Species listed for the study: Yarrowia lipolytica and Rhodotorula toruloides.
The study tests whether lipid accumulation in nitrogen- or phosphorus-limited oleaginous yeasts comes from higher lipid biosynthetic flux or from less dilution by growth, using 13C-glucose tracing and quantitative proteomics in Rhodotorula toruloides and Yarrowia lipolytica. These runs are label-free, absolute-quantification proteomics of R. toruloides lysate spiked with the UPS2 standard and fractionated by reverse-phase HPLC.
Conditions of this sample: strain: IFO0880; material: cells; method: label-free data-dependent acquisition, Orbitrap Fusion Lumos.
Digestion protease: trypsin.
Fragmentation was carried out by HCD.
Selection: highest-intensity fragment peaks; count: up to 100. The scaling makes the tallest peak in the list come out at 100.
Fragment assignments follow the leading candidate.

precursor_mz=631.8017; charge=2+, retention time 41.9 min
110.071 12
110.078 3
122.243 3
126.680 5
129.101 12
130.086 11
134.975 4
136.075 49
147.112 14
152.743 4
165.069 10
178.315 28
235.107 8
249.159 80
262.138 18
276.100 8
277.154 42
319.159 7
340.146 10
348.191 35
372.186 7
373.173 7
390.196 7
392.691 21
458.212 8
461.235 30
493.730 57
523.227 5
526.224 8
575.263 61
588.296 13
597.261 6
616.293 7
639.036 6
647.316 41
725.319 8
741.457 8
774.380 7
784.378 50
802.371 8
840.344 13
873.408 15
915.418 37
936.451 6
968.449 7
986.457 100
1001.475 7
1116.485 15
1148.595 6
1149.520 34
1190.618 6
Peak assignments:
110.071 H immonium
129.101 y1-H2O+
130.086 y1-NH3+
136.075 Y immonium
147.112 y1+
235.107 internal-YA
249.159 a2+
262.138 y2+
277.154 b2+
340.146 internal-AMH
348.191 b3+
372.186 y3-H2O+
373.173 y3-NH3+
390.196 y3+
392.691 y6++
458.212 y7++
461.235 y4+
493.730 y8++
526.224 internal-AMHW
575.263 y9++
588.296 a5+
616.293 b5+
647.316 y5+
774.380 a6+
784.378 y6+
802.371 b6+
873.408 b7+
915.418 y7+
968.449 y8-H2O+
986.457 y8+
1001.475 b8+
1116.485 b9+
1149.520 y9+
Proposed sequence: IYAMHWAQDK (confident)
PTMs: none
Formula: C58H83N15O15S
Calculated mass: 1261.5914 Da
Mass error: -2.0 ppm
Explained intensity: 86%
Bonds covered: 9 of 9
Residues the ladder does not order: none